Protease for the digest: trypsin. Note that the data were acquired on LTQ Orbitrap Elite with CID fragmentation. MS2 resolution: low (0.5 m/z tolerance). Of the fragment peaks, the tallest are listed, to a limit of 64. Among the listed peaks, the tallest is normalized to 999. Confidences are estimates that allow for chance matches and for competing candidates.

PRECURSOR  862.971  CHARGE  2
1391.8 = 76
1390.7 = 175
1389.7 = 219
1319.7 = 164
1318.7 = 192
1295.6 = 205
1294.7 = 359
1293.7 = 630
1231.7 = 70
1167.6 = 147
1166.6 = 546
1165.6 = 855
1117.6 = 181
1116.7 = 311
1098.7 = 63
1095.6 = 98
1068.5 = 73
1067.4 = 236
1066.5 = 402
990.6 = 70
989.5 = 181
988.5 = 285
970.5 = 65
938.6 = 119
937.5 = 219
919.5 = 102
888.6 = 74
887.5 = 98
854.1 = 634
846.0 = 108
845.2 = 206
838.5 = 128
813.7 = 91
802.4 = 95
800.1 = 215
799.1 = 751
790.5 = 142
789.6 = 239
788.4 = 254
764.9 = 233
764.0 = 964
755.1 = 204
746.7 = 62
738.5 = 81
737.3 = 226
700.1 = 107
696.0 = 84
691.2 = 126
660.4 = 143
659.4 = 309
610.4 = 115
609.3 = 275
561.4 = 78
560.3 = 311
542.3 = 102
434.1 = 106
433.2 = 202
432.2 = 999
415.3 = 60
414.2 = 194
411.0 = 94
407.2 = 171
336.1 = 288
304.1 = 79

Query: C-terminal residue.
K, lysine.

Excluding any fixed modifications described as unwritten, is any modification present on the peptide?
No, none.

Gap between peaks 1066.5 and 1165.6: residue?
Between the peaks lies a gap of 99.1, matching valine (V), for which the residue mass is 99.1.

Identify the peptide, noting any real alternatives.
VVHASDKTVEVKPGMK
Match confidence: 0.99

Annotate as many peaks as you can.
b3 336.1
b4 407.2
y4-H2O 414.2
y4-H2O 13C 415.3
y4 432.2
y4 13C 433.2
y5-H2O 542.3
y5 560.3
y5 13C 561.4
b6 609.3
b6 13C 610.4
y6 659.4
y6 13C 660.4
b7 737.3
b7 13C 738.5
y14-H2O²⁺ 755.1
y14²⁺ 764.0
y7 788.4
y15²⁺ 813.7
b8 838.5
p-H2O²⁺ 854.1
y8 887.5
b9-H2O 919.5
b9 937.5
b9 13C 938.6
y9-H2O 970.5
y9 988.5
y9 13C 989.5
b10 1066.5
b10 13C 1067.4
y10-H2O 1098.7
y10 1116.7
y10 13C 1117.6
b11 1165.6
b11 13C 1166.6
y11 1231.7
b12 1293.7
b12 13C 1294.7
y12 1318.7
y12 13C 1319.7
y13 1389.7

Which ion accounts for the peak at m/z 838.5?
m/z 838.5, ion b8, the first 8 residues (VVHASDKT), charge 1+.